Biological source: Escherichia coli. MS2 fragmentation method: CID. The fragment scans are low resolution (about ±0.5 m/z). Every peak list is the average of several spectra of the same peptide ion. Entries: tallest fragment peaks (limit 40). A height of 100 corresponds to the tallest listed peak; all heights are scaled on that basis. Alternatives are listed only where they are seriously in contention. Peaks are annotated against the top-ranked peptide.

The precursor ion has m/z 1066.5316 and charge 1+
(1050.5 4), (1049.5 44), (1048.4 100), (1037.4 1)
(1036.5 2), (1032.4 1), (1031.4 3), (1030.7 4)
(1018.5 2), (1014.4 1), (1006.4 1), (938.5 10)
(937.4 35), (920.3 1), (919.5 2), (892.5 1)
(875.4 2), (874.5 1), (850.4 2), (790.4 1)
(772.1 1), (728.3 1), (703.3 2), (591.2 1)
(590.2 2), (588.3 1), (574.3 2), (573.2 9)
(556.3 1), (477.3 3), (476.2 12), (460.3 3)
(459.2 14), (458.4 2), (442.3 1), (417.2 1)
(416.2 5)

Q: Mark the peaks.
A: 476.2 y4 | 590.2 y5 +N | 703.3 y6 +L | 937.4 y8 +SF | 459.2 b4-H2O | 573.2 b5-H2O | 1048.4 p-H2O | 460.3 b4-H2O M+1 | 477.3 y4 M+1 | 574.3 b5-H2O M+1 | 591.2 y5 M+1 | 938.5 y8 M+1

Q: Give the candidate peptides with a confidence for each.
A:
  ESFLNPGFR (prob. 99%)

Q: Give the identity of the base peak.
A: The ion observed at m/z 1048.4 is p-H2O. It represents the whole peptide after loss of water.

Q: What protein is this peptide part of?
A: 3'(2'),5'-bisphosphate nucleotidase CysQ (cysQ, P22255), residues 234 to 242.